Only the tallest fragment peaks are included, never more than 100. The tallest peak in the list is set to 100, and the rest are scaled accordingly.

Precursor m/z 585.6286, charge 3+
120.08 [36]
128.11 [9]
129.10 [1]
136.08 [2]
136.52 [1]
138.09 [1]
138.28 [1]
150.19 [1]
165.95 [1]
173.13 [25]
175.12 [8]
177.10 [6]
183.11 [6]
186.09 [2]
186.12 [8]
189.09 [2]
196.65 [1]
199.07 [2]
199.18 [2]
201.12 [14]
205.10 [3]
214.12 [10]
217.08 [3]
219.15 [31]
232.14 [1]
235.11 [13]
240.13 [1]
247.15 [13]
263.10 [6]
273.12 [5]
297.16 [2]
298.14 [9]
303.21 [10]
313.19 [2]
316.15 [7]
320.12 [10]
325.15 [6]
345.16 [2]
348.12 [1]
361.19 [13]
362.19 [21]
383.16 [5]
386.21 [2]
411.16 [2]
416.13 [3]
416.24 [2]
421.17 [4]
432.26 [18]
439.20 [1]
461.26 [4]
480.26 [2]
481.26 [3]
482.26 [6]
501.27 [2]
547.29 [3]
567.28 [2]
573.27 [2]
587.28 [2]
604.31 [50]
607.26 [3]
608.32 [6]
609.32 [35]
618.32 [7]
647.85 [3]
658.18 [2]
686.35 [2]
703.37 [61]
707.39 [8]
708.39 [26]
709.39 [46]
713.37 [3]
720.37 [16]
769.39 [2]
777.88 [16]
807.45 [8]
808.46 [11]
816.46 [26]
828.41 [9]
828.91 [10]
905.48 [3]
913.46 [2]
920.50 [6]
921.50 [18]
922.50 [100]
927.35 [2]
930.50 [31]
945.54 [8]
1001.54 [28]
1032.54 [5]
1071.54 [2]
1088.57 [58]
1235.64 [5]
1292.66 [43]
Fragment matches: 703.37: y6, 1088.57: y10, 604.31: y5, 1292.66: y12, 120.08: Imm-F, 609.32: y11-H2O++, 930.50: y8, 1001.54: y9, 816.46: y7, 173.13: a2, 432.26: y3, 720.37: y13++, 777.88: y14++, 201.12: b2, 235.11: internal FS, 320.12: internal DFG, 303.21: y2, 828.41: y15++, 298.14: b3-H2O, 175.12: y1, 618.32: y11++, 316.15: b3, 263.10: internal DF, 177.10: internal FG-CO, 183.11: b2-H2O, 273.12: internal SAN, 1235.64: y11, 421.17: internal TDFG, 217.08: internal TD, 205.10: internal FG, 547.29: y4, 1071.54: y10-NH3, 501.27: y9++, 189.09: internal TD-CO, 913.46: y8-NH3, 686.35: y6-NH3, 199.07: internal TD-H2O, 587.28: y5-NH3, 186.09: internal AN, 439.20: internal FGFS
Putative peptide: VTDFGFSANIVGDEKR 0.99
Calculated mass: 1753.8635 Da | Cleavages seen: 15 of 15 | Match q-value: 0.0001

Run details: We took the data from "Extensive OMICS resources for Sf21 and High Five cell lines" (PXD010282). Species listed for the study: Spodoptera frugiperda and Trichoplusia ni. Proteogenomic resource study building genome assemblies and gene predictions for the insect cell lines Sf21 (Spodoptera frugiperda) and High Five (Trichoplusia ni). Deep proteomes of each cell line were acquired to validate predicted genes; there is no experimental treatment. The sample: strain: High Five; material: cells; extract: tryptic peptides, high pH reversed-phase prefractionated; method: MaxQuant Andromeda peak list, HCD FTMS. Digested with trypsin. The peak lists were processed by MaxQuant, which moves fragments of known charge to their 1+ m/z.